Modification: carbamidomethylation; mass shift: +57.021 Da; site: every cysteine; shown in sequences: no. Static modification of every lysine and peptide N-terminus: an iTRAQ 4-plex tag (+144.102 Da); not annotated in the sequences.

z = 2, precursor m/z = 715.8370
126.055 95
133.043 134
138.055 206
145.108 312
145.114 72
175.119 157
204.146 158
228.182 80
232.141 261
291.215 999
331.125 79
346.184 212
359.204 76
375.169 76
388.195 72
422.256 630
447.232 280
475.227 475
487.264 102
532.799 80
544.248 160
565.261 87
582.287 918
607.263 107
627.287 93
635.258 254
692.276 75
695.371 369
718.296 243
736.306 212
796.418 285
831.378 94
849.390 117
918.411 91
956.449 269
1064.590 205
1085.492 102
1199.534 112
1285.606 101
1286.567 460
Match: SNECTLCMK
Probability correct: 0.99
Other contenders: none
Mods: only the fixed ones
Elemental formula: C51[13C]6H99N15[15N]2O19S3
Precursor error: -0.9 ppm
Explained intensity: 75%
Cleavages seen: 8 of 8
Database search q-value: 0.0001
From protein: Serine protease inhibitor Kazal-type 2 (Spink2, Q8BMY7)
Protein positions: 62-70
Termini: one end was not made by the enzyme
Assignments: {"immonium C(cam)": 133.04, "tag ion": 145.11, "a1": 204.15, "b1": 232.14, "y1": 291.22, "b2": 346.18, "int(CTL)": 375.17, "y2": 422.26, "a3": 447.23, "b3": 475.23, "y3-NH3": 565.26, "y3": 582.29, "a4": 607.26, "b4": 635.26, "y4": 695.37, "b5-H2O": 718.30, "b5": 736.31, "y5": 796.42, "b6-H2O": 831.38, "b6": 849.39, "y6": 956.45, "y7": 1085.49, "y8": 1199.53}

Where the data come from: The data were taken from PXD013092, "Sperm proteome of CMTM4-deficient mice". Sample organism: Mus musculus. Peptides were generated by digestion with trypsin. MS instrument: Q Exactive.